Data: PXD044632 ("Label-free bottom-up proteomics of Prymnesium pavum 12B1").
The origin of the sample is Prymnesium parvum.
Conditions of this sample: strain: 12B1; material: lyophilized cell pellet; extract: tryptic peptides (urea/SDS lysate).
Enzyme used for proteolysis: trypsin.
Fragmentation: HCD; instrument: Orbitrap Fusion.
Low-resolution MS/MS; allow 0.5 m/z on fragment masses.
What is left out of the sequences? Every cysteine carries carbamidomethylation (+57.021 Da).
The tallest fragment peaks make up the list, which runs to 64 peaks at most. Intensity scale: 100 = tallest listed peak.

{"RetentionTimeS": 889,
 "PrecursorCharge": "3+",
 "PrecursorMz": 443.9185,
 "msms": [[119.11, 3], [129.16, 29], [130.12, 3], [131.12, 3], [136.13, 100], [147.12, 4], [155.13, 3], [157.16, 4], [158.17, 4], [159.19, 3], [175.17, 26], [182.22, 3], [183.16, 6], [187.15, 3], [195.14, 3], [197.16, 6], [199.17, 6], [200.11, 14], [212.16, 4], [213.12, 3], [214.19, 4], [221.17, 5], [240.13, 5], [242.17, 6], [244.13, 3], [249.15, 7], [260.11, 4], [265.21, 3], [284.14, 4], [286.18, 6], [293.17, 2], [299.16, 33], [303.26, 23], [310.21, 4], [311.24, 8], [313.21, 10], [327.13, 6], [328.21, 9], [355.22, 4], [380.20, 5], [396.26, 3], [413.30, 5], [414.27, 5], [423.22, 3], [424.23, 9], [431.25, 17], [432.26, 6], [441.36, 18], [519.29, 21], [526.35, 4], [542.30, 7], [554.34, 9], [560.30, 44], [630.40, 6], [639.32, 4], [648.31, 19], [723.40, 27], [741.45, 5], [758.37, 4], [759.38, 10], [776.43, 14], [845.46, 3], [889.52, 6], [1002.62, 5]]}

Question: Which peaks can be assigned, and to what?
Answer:
y1	175.17
y2	303.26
y4	519.29
y5	648.31
y6	776.43
y7	889.52
y8	1002.62
b2	200.11
b3	328.21
b4++	221.17
b5	554.34
y1-H2O	157.16
y2-NH3	286.18
y3-H2O	414.27
y6-H2O	758.37
y6-NH3	759.38
b2-H2O	182.22
b2-NH3	183.16
b3-H2O	310.21
b4-NH3	424.23

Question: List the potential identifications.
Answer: KAQLLQESEKR
How sure: 0.99
Runners-up: nothing close

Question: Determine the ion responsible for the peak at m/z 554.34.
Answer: Peak m/z 554.34 -> b5: the first 5 residues (KAQLL), charge 1+.

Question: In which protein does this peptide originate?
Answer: Crinkler (CRN) family protein (AB1Y20_007406, A0AB34IUX1), residues 105 to 115; it is shared, with other genes numbering 2.

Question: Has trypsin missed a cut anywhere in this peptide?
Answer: n = 2; after K1 and K10.